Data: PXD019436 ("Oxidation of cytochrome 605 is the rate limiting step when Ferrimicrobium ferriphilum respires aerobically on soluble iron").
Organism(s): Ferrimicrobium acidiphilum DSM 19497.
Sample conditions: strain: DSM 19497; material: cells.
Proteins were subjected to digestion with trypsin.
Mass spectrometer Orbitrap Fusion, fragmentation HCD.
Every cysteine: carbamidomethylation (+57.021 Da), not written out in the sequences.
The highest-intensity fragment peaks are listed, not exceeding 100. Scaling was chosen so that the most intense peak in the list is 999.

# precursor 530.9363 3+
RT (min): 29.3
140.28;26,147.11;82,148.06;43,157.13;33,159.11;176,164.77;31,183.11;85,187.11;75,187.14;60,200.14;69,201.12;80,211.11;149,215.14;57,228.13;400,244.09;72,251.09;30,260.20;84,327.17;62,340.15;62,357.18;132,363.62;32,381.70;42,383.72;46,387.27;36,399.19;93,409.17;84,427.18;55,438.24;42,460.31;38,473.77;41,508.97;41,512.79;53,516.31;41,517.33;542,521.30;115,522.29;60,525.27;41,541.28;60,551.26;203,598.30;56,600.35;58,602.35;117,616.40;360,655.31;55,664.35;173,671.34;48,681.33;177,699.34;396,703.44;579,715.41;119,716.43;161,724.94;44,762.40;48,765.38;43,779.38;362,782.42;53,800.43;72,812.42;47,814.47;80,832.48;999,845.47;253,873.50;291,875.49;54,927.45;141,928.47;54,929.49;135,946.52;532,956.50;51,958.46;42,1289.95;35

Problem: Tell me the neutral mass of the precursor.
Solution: 1589.787 Da, obtained as 3 × (m/z − 1.00728).

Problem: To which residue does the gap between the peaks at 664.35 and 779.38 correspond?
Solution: The residue matching the gap of 115.03 is aspartate (D), residue mass 115.03.

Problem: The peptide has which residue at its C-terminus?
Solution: Lysine, written K.

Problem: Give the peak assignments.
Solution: y1 at 147.11, y4 at 551.26, y5 at 664.35, y6 at 779.38, b5 at 541.28, b6 at 598.30, b7 at 699.34, b8 at 812.42, b9 at 927.45, y5-CH4SO at 600.35, b7-H2O at 681.33

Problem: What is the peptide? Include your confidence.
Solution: ATRPDGTIDLAM[Oxidation]WK
Assignment confidence: 90%
Runners-up: ATRPDGTIDLAMW[Oxidation]K - 10%
Same sequence; the site is what is uncertain.

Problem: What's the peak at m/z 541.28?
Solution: mz=541.28; ion=b5; description=the first 5 residues (ATRPD), charge 1+

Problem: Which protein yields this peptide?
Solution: Phage tail sheath protein (FEAC_28460, A0A0D8FR14), residues 255 to 268.